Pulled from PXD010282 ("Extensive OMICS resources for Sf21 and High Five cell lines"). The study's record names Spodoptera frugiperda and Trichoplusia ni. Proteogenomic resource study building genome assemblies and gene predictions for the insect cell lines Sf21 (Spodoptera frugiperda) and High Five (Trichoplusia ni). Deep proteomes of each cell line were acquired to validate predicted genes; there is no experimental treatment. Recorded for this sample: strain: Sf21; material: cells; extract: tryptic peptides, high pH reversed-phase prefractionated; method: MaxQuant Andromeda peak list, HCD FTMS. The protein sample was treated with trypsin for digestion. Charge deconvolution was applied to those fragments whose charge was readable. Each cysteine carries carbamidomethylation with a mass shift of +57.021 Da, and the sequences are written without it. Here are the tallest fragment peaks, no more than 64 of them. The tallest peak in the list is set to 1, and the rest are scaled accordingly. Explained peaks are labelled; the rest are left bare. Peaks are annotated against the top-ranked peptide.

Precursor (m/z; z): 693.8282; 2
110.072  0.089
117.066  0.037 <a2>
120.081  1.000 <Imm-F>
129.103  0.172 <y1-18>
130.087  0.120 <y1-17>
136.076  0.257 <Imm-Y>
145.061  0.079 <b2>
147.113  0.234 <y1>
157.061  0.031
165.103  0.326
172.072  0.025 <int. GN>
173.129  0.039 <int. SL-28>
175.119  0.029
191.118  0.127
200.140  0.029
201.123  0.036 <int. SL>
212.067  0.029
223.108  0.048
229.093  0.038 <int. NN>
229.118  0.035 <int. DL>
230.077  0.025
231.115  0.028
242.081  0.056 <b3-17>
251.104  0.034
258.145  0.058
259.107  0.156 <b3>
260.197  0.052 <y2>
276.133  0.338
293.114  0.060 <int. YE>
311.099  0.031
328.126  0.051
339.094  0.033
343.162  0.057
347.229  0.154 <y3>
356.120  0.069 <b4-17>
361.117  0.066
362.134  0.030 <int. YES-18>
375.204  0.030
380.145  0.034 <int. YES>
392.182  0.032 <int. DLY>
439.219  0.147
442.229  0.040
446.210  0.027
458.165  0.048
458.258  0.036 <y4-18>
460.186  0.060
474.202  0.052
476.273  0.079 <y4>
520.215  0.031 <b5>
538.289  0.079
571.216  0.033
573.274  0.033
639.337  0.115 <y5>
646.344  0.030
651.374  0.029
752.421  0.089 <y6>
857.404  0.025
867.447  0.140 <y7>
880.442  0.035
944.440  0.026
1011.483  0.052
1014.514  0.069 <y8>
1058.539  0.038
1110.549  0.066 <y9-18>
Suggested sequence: SGNNFDLYESLK
How sure: confident
Modifications: none
Elemental formula: C61H91N15O22
Source protein: RNA methyltransferase (LOC118273129, A0A9R0DA17)
Organism: Spodoptera frugiperda
Measured neutral mass: 1385.642 Da